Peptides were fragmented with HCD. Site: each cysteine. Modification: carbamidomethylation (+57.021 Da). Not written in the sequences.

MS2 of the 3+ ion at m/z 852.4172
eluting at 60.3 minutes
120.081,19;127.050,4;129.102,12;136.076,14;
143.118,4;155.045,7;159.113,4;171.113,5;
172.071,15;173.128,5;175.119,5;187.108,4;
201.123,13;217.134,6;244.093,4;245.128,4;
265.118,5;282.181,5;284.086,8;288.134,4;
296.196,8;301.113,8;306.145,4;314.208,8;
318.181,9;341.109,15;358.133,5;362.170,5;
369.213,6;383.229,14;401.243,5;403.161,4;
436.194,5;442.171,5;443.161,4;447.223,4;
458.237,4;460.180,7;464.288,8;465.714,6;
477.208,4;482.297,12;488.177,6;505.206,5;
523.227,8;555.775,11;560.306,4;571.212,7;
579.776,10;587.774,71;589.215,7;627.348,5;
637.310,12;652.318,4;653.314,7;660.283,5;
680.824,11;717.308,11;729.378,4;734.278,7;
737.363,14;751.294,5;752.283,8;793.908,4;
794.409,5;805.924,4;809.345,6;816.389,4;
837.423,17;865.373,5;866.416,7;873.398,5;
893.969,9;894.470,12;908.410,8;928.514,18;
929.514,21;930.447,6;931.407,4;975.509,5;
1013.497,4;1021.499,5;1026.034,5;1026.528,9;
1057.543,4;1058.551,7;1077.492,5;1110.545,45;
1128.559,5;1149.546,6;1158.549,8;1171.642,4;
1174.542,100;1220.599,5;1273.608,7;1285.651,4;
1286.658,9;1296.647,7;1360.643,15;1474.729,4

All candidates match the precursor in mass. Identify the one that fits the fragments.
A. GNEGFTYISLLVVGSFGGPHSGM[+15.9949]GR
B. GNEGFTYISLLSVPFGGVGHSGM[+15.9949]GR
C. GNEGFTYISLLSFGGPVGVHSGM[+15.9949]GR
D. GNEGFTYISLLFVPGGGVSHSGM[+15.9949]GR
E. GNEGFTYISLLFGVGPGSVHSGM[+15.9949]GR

GNEGFTYISLLSVPFGGVGHSGM[+15.9949]GR, labeled B. Matched b and y ions by option: 16 for A, 24 for B, 19 for C, 16 for D and 16 for E.

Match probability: 99%
Identified fragments:
120.081 → Imm-F
136.076 → Imm-Y
155.045 → b2-NH3
159.113 → internal SV-CO
172.071 → b2
173.128 → internal IS-CO
175.119 → y1
187.108 → internal SV
201.123 → internal IS
217.134 → internal PF-CO
244.093 → internal NE
245.128 → internal PF
265.118 → internal TY
284.086 → b3-NH3
288.134 → internal GFT-H2O
296.196 → internal ISL-H2O
301.113 → b3
306.145 → internal GFT
314.208 → internal ISL
341.109 → b4-NH3
358.133 → b4
436.194 → y4
458.237 → internal PFGGV
465.714 → y10^2
477.208 → a5
488.177 → b5-NH3
505.206 → b5
523.227 → y5
555.775 → y12-CH4SO^2
587.774 → y12^2
637.310 → y13^2
653.314 → y7-CH4SO
660.283 → y6
680.824 → y14^2
717.308 → y7
737.363 → y15^2
751.294 → b7-H2O
752.283 → b7-NH3
793.908 → y16^2
794.409 → y16^2 isotope
837.423 → y17^2
865.373 → b8-NH3
866.416 → y10-CH4SO
873.398 → y9
893.969 → y18^2
894.470 → y18^2 isotope
975.509 → y19^2
1013.497 → y11-CH4SO
1026.034 → y20^2
1026.528 → y20^2 isotope
1077.492 → y11
1110.545 → y12-CH4SO
1174.542 → y12
1273.608 → y13
1296.647 → y14-CH4SO
1360.643 → y14